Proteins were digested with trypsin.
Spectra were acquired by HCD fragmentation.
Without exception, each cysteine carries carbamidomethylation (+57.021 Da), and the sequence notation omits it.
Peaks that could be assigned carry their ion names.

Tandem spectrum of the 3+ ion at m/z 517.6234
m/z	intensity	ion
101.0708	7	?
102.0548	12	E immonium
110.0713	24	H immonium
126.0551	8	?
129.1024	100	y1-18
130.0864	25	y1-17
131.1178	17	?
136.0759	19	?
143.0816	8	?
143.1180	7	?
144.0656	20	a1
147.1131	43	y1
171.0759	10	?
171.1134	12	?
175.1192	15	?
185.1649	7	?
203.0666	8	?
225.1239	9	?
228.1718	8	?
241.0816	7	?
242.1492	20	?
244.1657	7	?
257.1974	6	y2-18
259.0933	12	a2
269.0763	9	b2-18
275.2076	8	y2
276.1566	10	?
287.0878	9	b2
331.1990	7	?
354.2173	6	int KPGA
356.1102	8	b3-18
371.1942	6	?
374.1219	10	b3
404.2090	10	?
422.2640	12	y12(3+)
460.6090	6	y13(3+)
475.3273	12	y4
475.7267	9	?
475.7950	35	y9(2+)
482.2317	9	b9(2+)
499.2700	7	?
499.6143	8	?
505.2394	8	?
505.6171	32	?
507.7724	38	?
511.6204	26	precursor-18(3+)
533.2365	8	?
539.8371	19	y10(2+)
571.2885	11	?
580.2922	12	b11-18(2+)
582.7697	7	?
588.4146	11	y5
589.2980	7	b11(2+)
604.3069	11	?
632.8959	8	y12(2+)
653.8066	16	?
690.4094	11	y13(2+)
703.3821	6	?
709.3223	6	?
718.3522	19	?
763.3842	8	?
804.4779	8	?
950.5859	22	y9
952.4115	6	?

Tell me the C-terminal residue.
The residue is lysine (K).

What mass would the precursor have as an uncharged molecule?
From (m/z − 1.00728) × 3 we get 1549.848 Da.

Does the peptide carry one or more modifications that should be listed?
Yes, modified as follows: acetylation on the N-terminus.

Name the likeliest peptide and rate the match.
[Acetyl]-EDSVKPGAHLTVKK
How sure: 99%